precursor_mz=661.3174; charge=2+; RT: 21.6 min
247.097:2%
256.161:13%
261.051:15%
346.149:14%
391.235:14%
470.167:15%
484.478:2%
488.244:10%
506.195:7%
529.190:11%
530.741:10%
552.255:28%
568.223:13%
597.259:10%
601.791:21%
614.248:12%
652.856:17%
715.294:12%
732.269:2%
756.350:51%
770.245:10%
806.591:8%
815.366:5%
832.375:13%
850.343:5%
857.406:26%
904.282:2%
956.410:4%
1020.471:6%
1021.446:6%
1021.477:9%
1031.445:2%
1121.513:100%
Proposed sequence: TVTYTSDYFPK (very strong)
Modified residues: none
Chemical formula: C62H88N12O20
Theoretical neutral mass: 1320.6238 Da
Mass error: -2.7 ppm
Explained intensity: 41%
Cleavages seen: 4 of 10
Observed mass: 1320.620 Da
Stretches of unproven order: T1-V2, T5-Y8, F9-K11
What each peak is:
- y9, 1121.513
- y9-H2O++, 552.255
- y7, 857.406
- y10-H2O++, 601.791
- y3, 391.235
- y8, 1020.471

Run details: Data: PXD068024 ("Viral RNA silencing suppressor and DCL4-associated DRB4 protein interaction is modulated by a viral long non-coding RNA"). The sample originates from Nicotiana benthamiana. Conditions of this sample: material: leaf; treatment: TurboID-EYFP-p14 (bait); extract: streptavidin enrichment of biotinylated proteins; dose: 200 µM biotin; time: 40 h post-infiltration plus 6 h biotin; method: timsTOF Pro 2, DDA. The protein sample was treated with trypsin for digestion.